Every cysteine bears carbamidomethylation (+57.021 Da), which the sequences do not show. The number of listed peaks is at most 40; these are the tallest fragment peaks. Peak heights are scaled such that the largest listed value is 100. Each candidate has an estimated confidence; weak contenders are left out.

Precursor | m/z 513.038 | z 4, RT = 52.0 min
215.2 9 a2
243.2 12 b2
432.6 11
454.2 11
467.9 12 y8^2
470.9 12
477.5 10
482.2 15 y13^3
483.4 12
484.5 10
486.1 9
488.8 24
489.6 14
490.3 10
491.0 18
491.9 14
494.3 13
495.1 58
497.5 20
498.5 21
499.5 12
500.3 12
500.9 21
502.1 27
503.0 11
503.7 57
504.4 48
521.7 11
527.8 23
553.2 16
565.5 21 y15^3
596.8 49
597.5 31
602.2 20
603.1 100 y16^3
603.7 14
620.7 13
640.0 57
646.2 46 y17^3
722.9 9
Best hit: IEILHGSEHVAHSPYILK[Label:13C(6)] - secure
Modified residues: a heavy SILAC label on K18
Formula: C88[13C]6H147N25O26
Monoisotopic mass: 2048.1150 Da
Matched intensity: 23%
Bond coverage: 5 of 17
Protein: Protein O-glucosyltransferase 3 (Poglut3, G5E897)
Position in protein: 111-128
Taxon: Mus musculus
Neutral mass: 2048.123 Da
Order taken from the database: L4-H5, G6-V10, A11-K18

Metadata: In terms of species, the sample is from Mus musculus. Sample details: strain: TtT/GF; material: cultured cells; silac mix: vehicle (light) and SB431542 TGFβ receptor I inhibitor (heavy); fraction: fraction 14. The protease here was trypsin. Instrument used: LTQ Orbitrap. Fragment masses are of low resolution, good to about 0.5 m/z.